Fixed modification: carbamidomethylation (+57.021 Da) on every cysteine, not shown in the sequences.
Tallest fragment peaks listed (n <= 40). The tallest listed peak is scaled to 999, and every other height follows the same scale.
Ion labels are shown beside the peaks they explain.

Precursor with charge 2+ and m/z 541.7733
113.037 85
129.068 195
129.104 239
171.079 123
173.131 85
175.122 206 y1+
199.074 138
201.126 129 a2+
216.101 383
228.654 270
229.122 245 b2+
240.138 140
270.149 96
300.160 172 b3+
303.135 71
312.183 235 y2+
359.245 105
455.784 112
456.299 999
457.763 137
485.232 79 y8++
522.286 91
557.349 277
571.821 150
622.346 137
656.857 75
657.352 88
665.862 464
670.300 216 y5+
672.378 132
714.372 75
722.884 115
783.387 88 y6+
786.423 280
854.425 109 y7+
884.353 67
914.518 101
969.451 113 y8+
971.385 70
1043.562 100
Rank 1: IDALNEDHR (confidence 99%)
Monoisotopic mass: 1081.5152 Da
Error: +15.5 ppm
Share of listed intensity explained: 23%
Precursor neutral mass: 1081.532 Da
Residues whose order the peaks leave open: N5-D7

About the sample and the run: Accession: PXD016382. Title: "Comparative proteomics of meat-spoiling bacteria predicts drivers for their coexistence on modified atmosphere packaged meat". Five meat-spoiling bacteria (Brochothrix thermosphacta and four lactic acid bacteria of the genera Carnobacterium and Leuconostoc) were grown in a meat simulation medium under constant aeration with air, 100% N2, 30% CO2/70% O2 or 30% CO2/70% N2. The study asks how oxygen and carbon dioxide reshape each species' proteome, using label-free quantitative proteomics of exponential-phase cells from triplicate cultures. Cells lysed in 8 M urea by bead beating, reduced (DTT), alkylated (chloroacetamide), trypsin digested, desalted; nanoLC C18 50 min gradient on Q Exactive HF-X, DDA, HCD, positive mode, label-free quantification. Experimental condition: material: bacterial cells; medium: meat simulation medium; time: exponential growth phase. The proteins had been digested by trypsin. The instrument was Q Exactive HF-X, and the fragmentation method was HCD.